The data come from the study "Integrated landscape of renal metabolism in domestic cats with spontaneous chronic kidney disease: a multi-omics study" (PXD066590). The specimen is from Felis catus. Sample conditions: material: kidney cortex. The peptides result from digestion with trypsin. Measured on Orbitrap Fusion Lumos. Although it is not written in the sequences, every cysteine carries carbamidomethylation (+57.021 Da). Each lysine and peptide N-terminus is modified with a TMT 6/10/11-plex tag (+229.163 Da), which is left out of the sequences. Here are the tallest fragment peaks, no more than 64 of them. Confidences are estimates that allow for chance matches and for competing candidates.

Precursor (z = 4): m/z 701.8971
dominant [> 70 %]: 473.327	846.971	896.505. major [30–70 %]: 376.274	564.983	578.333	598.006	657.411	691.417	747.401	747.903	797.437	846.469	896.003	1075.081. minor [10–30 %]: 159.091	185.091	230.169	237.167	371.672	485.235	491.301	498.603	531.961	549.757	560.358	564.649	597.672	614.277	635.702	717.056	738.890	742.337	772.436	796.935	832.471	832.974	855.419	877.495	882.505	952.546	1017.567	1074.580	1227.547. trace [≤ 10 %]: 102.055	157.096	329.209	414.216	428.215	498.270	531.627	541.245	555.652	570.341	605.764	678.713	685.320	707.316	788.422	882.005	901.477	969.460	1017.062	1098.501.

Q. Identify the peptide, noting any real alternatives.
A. KYEDREVDVVVLEDPSPK
Probability correct: 99%
Other contenders: none

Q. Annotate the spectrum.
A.
473.327: y2
896.505: b11++ isotope
846.971: b10++ isotope
657.411: y4
846.469: b10++
747.903: b8++ isotope
747.401: b8++
896.003: b11++
797.437: b9++ isotope
376.274: y1
598.006: b11+++ isotope
564.983: b10+++ isotope
498.603: b8+++
796.935: b9++
597.672: b11+++
237.167: y2++
564.649: b10+++
560.358: y3
230.169: intact tag
1074.580: b14++
531.961: b9+++ isotope
738.890: b8-NH3++
952.546: b12++
772.436: y5
329.209: y4++
531.627: b9+++
901.477: y6
788.422: b9-NH3++
1017.062: b13++
102.055: imm(E)
Further peaks fit a co-eluting peptide: MHEDINEEWISDK (3+), giving y2 491.301, b2 498.270, y3 578.333, y4 691.417, b4 742.337, b5 855.419, y5 877.495, b6 969.460, b7 1098.501, b8 1227.547